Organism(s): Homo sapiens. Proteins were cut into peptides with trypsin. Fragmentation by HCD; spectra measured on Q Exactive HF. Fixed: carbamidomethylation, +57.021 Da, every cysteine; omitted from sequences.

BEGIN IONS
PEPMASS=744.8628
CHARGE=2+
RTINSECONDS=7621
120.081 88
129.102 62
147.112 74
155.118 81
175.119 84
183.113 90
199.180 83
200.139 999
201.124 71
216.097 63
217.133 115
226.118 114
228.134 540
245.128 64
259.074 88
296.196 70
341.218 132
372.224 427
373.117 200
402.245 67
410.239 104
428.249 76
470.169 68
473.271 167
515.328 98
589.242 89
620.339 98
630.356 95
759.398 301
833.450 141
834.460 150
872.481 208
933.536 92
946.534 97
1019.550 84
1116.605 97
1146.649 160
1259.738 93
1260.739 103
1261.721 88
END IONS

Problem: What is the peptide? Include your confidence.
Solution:
  [-17.0265]-QM[+15.9949]NPFIEDILNR - 99%

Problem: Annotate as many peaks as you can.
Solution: {"y1+": 175.119, "y3+": 402.245, "y4+": 515.328, "y5+": 630.356, "y6+": 759.398, "y7+": 872.481, "y8+": 1019.550, "y9+": 1116.605, "b2+": 259.074, "b3+": 373.117, "b4+": 470.169, "imm. F": 120.081}
Probable co-eluting peptide: NIISLLNVFTPQK [z=2] - y1+ 147.112, b2+ 228.134, b3+ 341.218, y3+ 372.224, b4+ 428.249, y4+ 473.271, y5+ 620.339, y7+ 833.450, y8+ 946.534, y10+ 1146.649, y11+ 1259.738